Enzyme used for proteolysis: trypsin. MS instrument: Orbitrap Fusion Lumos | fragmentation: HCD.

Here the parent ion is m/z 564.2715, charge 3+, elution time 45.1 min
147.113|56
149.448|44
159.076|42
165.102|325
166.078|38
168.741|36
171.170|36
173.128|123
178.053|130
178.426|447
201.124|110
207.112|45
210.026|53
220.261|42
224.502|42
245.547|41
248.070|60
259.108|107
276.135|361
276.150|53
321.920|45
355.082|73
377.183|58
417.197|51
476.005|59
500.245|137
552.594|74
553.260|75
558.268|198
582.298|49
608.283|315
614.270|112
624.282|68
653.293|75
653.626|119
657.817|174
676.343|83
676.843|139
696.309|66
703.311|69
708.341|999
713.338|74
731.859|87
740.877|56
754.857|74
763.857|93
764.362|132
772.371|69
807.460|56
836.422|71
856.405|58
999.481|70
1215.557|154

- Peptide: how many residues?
  It contains 14 residues.

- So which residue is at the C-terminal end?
  That is lysine (K).

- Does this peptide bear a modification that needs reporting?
  Reportable modification: yes; oxidation on M12.

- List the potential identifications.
  FQTVTDYGKDLM(+15.99)EK, confident

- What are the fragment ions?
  [(147.113, "y1"), (836.422, "y7"), (999.481, "y8"), (500.245, "y8^2"), (1215.557, "y10"), (608.283, "y10^2"), (657.817, "y11^2"), (772.371, "y13^2"), (276.135, "b2"), (377.183, "b3"), (259.108, "b2-NH3"), (558.268, "prec-H2O^3"), (173.128, "internal TV-CO"), (201.124, "internal TV"), (417.197, "internal TVTD")]

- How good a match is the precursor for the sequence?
  Calculation gives m/z 564.2713, hence an error of +0.4 ppm.

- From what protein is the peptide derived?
  Apolipoprotein A-II (APOA2, P02652), residues 38 to 51.

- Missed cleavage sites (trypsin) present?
  1 (after K9).